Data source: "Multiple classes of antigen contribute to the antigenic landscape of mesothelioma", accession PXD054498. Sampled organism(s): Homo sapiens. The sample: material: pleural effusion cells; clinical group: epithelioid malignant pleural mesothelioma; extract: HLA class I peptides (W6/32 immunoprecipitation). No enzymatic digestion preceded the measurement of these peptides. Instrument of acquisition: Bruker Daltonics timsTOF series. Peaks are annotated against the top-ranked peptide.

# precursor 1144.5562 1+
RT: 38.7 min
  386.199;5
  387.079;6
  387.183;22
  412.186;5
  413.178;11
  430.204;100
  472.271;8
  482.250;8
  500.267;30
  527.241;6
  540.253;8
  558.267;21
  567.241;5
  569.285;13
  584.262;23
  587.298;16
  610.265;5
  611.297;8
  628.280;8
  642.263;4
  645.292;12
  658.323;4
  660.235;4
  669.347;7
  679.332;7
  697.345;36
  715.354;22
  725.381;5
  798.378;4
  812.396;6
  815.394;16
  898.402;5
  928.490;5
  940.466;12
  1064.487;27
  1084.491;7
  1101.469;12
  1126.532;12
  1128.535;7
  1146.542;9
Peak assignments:
386.199	internal GISQ
387.183	b4
430.204	y3
472.271	a5
500.267	b5
540.253	y4-H2O
558.267	y4
569.285	b6-H2O
587.298	b6
645.292	y5
697.345	b7-H2O
715.354	b7
798.378	y7-NH3
815.394	y7
940.466	b9
1126.532	precursor-H2O
Top candidate: DTIGISQPQW
Estimated probability: 99%
Modifications: none
Share of listed intensity explained: 63%
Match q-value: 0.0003
Taxon: Homo sapiens
Neutral mass: 1143.549 Da